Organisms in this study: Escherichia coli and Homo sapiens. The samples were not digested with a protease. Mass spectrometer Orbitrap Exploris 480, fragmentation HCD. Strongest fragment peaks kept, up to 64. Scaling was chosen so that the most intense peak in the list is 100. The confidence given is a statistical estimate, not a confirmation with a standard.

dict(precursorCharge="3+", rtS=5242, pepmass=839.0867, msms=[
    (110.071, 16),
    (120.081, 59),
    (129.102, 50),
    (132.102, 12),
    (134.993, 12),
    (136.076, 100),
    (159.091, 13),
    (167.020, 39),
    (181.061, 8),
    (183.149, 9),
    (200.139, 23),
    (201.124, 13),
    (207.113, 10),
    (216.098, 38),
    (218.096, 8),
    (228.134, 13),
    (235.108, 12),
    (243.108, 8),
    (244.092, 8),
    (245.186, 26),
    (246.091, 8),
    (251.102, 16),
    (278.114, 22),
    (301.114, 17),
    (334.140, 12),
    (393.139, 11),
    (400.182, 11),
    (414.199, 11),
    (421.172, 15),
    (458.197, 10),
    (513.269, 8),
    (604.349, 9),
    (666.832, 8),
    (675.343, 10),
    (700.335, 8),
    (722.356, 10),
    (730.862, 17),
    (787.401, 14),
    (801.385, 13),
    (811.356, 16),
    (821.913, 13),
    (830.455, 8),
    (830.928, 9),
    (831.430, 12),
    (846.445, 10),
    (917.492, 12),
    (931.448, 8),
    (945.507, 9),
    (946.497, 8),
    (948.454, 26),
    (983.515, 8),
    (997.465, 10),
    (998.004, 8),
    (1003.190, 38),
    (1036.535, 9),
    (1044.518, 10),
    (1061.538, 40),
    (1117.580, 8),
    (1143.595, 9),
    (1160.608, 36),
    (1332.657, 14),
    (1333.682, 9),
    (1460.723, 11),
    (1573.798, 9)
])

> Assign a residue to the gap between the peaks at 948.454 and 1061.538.
The difference is 113.084, which corresponds to leucine or isoleucine (L/I), residue mass 113.084.

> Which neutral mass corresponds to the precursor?
Mass (neutral) 2514.238 Da, computed as (m/z − 1.00728) × 3.

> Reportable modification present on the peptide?
No.

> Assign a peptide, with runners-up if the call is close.
SQNQGGKTFIVGDQISFADYNLL
P(correct): 0.99
Other contenders: none close

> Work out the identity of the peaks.
120.081,immonium F
132.102,y1
136.076,immonium Y
200.139,internal NL-CO
201.124,internal IS
207.113,internal SF-CO
216.098,b2
228.134,internal NL
235.108,internal SF
243.108,internal QN
244.092,internal DQ
245.186,y2
278.114,internal YN
301.114,internal GDQ
334.140,internal FAD
393.139,internal DYN
400.182,internal VGDQ
414.199,internal GDQI
421.172,internal SFAD
458.197,b4
666.832,b13++
700.335,b7
730.862,b14++
787.401,b15++
801.385,b8
821.913,b16-H2O++
948.454,b9
1044.518,b10-NH3
1061.538,b10
1160.608,b11
1332.657,b13
1460.723,b14
1573.798,b15

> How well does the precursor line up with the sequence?
The theoretical value, m/z 839.0870, yields a relative error of -0.3 ppm.